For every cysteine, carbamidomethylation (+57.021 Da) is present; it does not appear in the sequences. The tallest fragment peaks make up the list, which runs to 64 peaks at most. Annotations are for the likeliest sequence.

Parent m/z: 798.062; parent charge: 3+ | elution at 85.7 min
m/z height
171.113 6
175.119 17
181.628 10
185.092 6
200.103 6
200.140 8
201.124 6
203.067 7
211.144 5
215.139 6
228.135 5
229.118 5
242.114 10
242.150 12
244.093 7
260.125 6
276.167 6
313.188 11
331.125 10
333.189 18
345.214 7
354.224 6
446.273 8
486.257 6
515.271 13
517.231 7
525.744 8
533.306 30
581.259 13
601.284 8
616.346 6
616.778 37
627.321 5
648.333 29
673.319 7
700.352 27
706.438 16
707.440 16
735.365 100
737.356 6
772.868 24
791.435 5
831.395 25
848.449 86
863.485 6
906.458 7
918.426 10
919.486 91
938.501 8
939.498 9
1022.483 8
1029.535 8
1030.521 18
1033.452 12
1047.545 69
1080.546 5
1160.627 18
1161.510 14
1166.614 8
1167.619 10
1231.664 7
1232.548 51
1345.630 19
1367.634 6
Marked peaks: y1 +R = 175.119; y2 +T = 276.167; y3 +G = 333.189; y4 +L = 446.273; y5 +S = 533.306; y6 +D = 648.333; y7 +S = 735.365; y8 +L = 848.449; y9 +A = 919.486; y10 +Q = 1047.545; y11 +L = 1160.627; y12 +A = 1231.664; b4 = 486.257; b5 +D = 601.284; b6 +V = 700.352; b7 +M = 831.395; b8 +S = 918.426; b9 +D = 1033.452; b9(2+) = 517.231; b10 +Q = 1161.510; b10(2+) = 581.259; b11 +A = 1232.548; b11(2+) = 616.778; b12 +L = 1345.630; b12(2+) = 673.319; b13(2+) +Q = 737.356; b14(2+) +A = 772.868; y10-18 = 1029.535; y10-17 = 1030.521; y10-18(2+) = 515.271; b2-17 = 211.144; LG internal = 171.113; QA internal = 200.103; LS internal = 201.124; SD internal = 203.067; VE internal = 229.118; LQ internal = 242.150; DQ internal = 244.093; QAL internal = 313.188; SDQ internal = 331.125
Match: KVEEDVMSDQALQALSDSLGTR - 99%
Formula: C98H166N28O39S
Calculated monoisotopic mass: 2391.1588 Da
Intensity explained: 82%
Bonds covered: 18 of 21
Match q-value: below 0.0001
Observed mass: 2391.164 Da

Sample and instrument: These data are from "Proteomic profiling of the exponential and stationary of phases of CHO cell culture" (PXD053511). The sample is from Cricetulus griseus. Cells treated briefly with cycloheximide, pelleted, RIPA lysis with sonication, semi-automated SP3 tryptic digestion; nano-LC C18 (50 cm PepMap) 140 min gradient, Orbitrap Eclipse positive-mode DDA with HCD, Orbitrap MS2. Conditions of this sample: strain: CHO-K1GS (non-antibody producing); material: cell pellet; medium: CD FortiCHO with 4 mM L-glutamine; treatment: cycloheximide before harvest; dose: 100 µg/ml for 5 min; time: 96 h (exponential phase). Proteolytic enzyme: trypsin. Instrument: Orbitrap Eclipse, HCD.